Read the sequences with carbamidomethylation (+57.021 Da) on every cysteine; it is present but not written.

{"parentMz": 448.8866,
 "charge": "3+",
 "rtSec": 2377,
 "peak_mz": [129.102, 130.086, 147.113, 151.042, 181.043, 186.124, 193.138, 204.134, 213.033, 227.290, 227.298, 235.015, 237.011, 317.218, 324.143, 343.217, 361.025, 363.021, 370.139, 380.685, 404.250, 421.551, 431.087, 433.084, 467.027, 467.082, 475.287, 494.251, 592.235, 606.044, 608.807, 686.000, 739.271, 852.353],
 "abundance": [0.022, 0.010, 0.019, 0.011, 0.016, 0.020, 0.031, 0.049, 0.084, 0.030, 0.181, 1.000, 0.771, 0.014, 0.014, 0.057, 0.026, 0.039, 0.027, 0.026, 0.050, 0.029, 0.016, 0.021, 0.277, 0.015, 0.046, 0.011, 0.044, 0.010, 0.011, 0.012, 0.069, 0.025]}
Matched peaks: y1 +K = 147.113; y2 +G = 204.134; y3 +L = 317.218; y4 +S = 404.250; y5 +A = 475.287; y9(2+) = 494.251; y1-H2O = 129.102; y1-NH3 = 130.086; y2-H2O = 186.124; b5-H2O = 592.235; b6-H2O = 739.271; b6-H2O(2+) = 370.139; b7-H2O = 852.353
Call: EDLHDM(+15.99)LASLGK
Estimated confidence: 90%
PTMs: oxidation on M6
Elemental formula: C56H93N15O21S
Error: -0.9 ppm
Explained intensity: 13%
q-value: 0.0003

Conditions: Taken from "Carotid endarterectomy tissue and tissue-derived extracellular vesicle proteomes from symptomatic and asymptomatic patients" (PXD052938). Material from Homo sapiens was analysed. The digestion used trypsin. Instrument: Orbitrap Exploris 480; fragmentation: HCD.